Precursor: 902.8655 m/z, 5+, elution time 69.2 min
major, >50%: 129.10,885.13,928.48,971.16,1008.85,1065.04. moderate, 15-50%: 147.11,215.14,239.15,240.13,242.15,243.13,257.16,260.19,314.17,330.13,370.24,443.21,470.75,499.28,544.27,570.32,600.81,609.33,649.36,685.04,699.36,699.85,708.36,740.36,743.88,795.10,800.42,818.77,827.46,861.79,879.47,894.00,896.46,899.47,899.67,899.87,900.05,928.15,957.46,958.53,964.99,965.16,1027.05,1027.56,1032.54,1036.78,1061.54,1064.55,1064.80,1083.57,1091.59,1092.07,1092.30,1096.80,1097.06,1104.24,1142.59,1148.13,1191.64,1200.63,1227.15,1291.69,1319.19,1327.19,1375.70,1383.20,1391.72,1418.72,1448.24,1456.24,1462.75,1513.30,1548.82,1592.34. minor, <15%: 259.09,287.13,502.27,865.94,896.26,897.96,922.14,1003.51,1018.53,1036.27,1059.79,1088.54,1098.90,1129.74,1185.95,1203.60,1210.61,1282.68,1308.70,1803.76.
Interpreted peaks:
mz,ion
147.11,y1
260.19,y2
649.36,y5
894.00,y15²⁺
958.53,y16²⁺
1027.05,y17²⁺
685.04,y17³⁺
1091.59,y18²⁺
1148.13,y19²⁺
1191.64,y20²⁺
1227.15,y21²⁺
1291.69,y22²⁺
1327.19,y23²⁺
885.13,y23³⁺
1391.72,y24²⁺
928.15,y24³⁺
1456.24,y25²⁺
971.16,y25³⁺
1008.85,y26³⁺
1032.54,y27³⁺
1061.54,y28³⁺
1104.24,y29³⁺
1418.72,y37³⁺
257.16,b2
370.24,b3
499.28,b4
570.32,b5
699.36,b6
827.46,b7
544.27,b9²⁺
1200.63,b10
600.81,b10²⁺
708.36,b12²⁺
743.88,b13²⁺
800.42,b14²⁺
964.99,b17²⁺
1065.04,b19²⁺
129.10,y1-H2O
1018.53,y17-NH3²⁺
1282.68,y22-H2O²⁺
1383.20,y24-NH3²⁺
239.15,b2-H2O
240.13,b2-NH3
470.75,b8-H2O²⁺
699.85,b12-NH3²⁺
899.47,precursor-NH3⁵⁺
215.14,int LE-CO
242.15,int QL
243.13,int LE
259.09,int EE
287.13,int QSA
314.17,int LEA
330.13,int EAE
443.21,int LEAE
502.27,int KMEL
899.67,precursor-NH3⁵⁺ M+1
899.87,precursor-NH3⁵⁺ M+2
928.48,y24³⁺ M+1
1027.56,y17²⁺ M+1
Sequence: KQLEAEKMELQSALEEAEASLEHEEGKILRAQLEFNQIK (0.99)
Elemental formula: C195H321N53O67S; Calculated monoisotopic mass: 4509.3061 Da; Cleavages seen: 25 of 38; Protein match: Myosin-7 (MYH7, P12883); Location: 1531-1569; Taxon: Homo sapiens; Precursor neutral mass: 4509.291 Da; Order not shown by the fragments: K1-Q2, M8-E9, E25-E34, F35-Q37

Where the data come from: The sample analysed here came from Homo sapiens. Proteins were proteolysed with trypsin. Fragment ions were generated by HCD.